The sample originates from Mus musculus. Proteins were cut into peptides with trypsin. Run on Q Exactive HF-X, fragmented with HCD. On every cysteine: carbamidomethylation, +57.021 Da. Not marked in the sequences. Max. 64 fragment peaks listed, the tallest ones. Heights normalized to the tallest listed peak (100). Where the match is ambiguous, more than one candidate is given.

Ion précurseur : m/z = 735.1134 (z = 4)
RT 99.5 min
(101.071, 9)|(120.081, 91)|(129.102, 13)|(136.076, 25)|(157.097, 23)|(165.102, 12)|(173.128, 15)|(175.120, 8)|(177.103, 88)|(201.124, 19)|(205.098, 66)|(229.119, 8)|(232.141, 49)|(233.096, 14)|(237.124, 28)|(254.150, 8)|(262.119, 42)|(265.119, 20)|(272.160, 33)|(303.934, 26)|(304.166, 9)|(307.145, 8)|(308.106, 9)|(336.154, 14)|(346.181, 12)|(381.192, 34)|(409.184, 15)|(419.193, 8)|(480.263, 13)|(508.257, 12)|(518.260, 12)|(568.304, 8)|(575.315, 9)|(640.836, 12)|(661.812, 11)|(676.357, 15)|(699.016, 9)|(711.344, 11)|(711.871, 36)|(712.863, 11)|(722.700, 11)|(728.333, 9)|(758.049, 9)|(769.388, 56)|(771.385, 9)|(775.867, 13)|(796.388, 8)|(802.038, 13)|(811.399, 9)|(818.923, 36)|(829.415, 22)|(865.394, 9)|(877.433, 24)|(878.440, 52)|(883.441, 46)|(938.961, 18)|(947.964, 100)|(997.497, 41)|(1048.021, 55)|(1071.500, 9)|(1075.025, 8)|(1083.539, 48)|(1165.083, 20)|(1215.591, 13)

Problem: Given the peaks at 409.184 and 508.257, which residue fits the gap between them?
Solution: The gap amounts to 99.073; the matching residue is valine (V) at residue mass 99.068.

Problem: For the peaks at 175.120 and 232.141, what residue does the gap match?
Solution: The spacing of 57.021 matches glycine (G), whose residue mass is 57.021.

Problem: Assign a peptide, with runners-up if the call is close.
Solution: GFGFVTYATVEEVDAAMNARPHKVDGR
Certainty: 99%
Alternative assignments: none in contention

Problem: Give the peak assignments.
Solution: 175.120 (y1), 232.141 (y2), 575.315 (y10(2+)), 640.836 (y11(2+)), 676.357 (y12(2+)), 711.871 (y13(2+)), 769.388 (y14(2+)), 818.923 (y15(2+)), 883.441 (y16(2+)), 947.964 (y17(2+)), 997.497 (y18(2+)), 1048.021 (y19(2+)), 699.016 (y19(3+)), 1083.539 (y20(2+)), 722.700 (y20(3+)), 1165.083 (y21(2+)), 1215.591 (y22(2+)), 205.098 (b2), 262.119 (b3), 409.184 (b4), 508.257 (b5), 938.961 (y17-18(2+)), 1075.025 (y20-17(2+)), 177.103 (a2), 381.192 (a4), 480.263 (a5), 173.128 (internal-VT-28), 201.124 (internal-VT), 229.119 (internal-VE), 237.124 (internal-TY-28), 254.150 (internal-ATV-18), 265.119 (internal-TY), 272.160 (internal-ATV), 304.166 (internal-GFV), 336.154 (internal-TYA), 120.081 (imm(F)), 136.076 (imm(Y))

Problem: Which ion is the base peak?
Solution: The peak at m/z 947.964 is assigned to y17(2+), which represents the last 17 residues (EEVDAAMNARPHKVDGR), charge 2+.

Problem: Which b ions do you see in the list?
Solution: b2, b3, b4 and b5.

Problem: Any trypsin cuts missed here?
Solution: The sequence shows 1: after K23.